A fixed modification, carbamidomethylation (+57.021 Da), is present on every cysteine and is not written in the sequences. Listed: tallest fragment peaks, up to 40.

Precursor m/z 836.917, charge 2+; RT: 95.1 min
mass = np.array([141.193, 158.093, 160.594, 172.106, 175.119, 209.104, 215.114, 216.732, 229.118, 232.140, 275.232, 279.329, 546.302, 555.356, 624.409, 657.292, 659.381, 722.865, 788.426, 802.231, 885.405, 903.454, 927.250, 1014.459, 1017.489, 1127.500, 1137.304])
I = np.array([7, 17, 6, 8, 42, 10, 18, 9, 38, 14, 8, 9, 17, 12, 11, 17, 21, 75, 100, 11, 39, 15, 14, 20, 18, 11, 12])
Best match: IDVGDRNDEISQVGR (0.99)
Modifications: none; Calculated mass: 1671.8176 Da; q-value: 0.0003; Neutral mass: 1671.819 Da
What each peak is: 175.119 (y1), 232.140 (y2), 546.302 (y5), 659.381 (y6), 788.426 (y7), 903.454 (y8), 1017.489 (y9), 722.865 (y13++), 229.118 (b2), 885.405 (b8), 1014.459 (b9), 158.093 (y1-NH3), 215.114 (y2-NH3)

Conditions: Digestion of the proteins employed trypsin.